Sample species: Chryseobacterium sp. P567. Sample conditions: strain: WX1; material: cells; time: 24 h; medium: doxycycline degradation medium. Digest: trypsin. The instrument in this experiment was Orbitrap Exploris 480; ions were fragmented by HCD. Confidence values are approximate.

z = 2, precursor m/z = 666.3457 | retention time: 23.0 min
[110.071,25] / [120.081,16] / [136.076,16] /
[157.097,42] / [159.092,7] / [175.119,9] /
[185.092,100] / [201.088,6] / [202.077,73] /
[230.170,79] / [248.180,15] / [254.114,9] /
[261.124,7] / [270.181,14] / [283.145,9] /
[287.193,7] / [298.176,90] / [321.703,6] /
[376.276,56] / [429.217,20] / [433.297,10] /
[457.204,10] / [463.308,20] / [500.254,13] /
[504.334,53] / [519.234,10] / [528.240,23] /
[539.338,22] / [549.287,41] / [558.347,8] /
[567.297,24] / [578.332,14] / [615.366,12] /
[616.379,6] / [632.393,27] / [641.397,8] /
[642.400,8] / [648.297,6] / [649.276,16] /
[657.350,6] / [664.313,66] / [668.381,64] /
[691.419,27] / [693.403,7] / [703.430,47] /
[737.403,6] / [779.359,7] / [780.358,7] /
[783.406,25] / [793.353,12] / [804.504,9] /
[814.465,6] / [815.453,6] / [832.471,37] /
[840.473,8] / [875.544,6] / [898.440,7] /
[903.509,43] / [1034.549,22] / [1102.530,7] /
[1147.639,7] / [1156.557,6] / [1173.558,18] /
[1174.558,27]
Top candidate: (+229.16)-GFDN(+0.98)EYK(+229.16), 99%
Mods: a TMT 6/10/11-plex tag on the N-terminus, deamidation on N4 and a TMT 6/10/11-plex tag on K7
Mass error: -3.2 ppm
Intensity explained: 29%
Cleavages seen: 6 of 6
Precursor neutral mass: 1330.677 Da
Order not fixed by the main ion series: none
Fragment annotation:
120.08 → imm F
136.08 → imm Y
230.17 → whole tag
287.19 → b1+
376.28 → y1+
539.34 → y2+
549.29 → b3+
664.31 → b4+
668.38 → y3+
783.41 → y4+
793.35 → b5+
898.44 → y5+